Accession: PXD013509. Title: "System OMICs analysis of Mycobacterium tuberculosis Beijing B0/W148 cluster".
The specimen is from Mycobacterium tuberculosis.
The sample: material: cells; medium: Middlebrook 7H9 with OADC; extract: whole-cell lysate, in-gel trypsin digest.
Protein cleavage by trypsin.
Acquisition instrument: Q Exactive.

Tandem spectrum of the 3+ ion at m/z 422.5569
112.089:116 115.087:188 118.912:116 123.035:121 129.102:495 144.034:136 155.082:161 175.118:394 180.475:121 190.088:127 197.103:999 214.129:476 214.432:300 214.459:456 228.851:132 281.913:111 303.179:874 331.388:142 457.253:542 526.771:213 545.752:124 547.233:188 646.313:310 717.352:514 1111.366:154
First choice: GRPGGGGGGRPGQR
Assignment confidence: 90%
PTMs: none | Molecular formula: C49H84N24O16 | Theoretical neutral mass: 1264.6497 Da | Error: -0.7 ppm | Share of listed intensity explained: 49% | From protein: Translation initiation factor IF-2 (infB, P9WKK1) | Position in protein: 247-260 | Taxon: Mycobacterium tuberculosis | Neutral mass: 1264.649 Da | Order taken from the database: G1-R2, P3-R10, P11-G12
Fragment assignments: {"int. PG": 155.082, "y1": 175.118, "b2-NH3": 197.103, "b2": 214.129, "y2": 303.179, "y4": 457.253, "y12++": 526.771}